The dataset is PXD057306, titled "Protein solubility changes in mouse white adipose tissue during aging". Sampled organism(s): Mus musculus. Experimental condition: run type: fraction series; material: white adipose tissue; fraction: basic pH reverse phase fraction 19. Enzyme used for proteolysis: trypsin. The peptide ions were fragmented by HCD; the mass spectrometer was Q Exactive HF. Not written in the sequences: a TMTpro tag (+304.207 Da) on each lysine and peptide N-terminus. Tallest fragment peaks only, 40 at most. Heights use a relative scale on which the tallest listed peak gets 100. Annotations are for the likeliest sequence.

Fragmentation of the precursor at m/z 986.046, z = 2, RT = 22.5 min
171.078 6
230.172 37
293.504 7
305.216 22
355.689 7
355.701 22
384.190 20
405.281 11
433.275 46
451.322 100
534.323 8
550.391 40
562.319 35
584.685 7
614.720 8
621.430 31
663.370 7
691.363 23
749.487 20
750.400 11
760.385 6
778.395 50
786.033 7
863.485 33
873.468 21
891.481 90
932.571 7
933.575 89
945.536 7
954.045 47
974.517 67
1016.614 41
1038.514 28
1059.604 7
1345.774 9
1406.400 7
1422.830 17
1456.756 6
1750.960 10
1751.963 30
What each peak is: y1+ +K = 451.322; y2+ +V = 550.391; y3+ +A = 621.430; y4+ +Q = 749.487; y6+ +PS = 933.575; b1+ +Q = 433.275; b2+ +E = 562.319; b3+ +E = 691.363; b4+ +S = 778.395; b5+ +L = 891.481; b6+ +M[Oxidation] = 1038.514; y7-CH4SO+ = 1016.614; y10-CH4SO+ = 1345.774; b4-H2O+ = 760.385; b5-H2O+ = 873.468; b6-CH4SO+ = 974.517; a1+ = 405.281; a2+ = 534.323; a3+ = 663.370; a4+ = 750.400; a5+ = 863.485; prec-CH4SO++ = 954.045; int. PSQA = 384.190; intact tag = 305.216
Rank 1: QEESLM[Oxidation]PSQAVK
How sure: 0.99
Modified residues: oxidation on M6; Matched intensity: 82%; Cleavages seen: 10 of 11; Protein: EH domain-containing protein 1 (Ehd1, Q9WVK4); Residues: 399-410; Species: Mus musculus